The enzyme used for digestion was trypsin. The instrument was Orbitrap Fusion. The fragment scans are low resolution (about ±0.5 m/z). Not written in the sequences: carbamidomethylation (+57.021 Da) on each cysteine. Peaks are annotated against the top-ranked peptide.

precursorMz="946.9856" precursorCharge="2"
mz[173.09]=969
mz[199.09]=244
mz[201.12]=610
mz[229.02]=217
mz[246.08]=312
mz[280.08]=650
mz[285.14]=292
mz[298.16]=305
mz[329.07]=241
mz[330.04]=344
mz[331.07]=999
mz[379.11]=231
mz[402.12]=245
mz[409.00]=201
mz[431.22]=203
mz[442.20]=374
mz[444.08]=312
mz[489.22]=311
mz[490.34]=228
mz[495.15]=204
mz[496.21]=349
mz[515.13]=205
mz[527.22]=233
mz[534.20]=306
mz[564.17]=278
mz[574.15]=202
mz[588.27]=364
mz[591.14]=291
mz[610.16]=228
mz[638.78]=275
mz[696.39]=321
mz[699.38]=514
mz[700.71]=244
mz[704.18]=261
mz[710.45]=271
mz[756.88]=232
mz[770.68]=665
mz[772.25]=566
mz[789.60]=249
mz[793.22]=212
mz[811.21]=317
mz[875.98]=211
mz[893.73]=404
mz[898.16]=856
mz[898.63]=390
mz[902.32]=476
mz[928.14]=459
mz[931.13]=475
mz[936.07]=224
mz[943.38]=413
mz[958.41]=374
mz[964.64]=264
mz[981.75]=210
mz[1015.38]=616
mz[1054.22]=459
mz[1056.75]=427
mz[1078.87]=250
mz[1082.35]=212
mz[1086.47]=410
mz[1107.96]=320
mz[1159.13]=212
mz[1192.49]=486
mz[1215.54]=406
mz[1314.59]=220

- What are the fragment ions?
  y3 +PSK at 331.07, y4 +L at 444.08, y7 +DFS at 793.22, y11 at 1192.49, b2 +TV at 201.12, b3 +E at 330.04, b5 +AN at 515.13, b8 +SVA at 772.25, b12 at 1215.54, b11-H2O at 1082.35, a2 at 173.09, a6 at 574.15

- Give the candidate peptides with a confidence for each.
  TVEANSVASQLDFSLPSK, 0.99

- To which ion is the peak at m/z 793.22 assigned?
  m/z 793.22 is y7: the last 7 residues (DFSLPSK), charge 1+.

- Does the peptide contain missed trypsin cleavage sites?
  Zero missed sites.

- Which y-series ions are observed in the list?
  y3, y4, y7 and y11.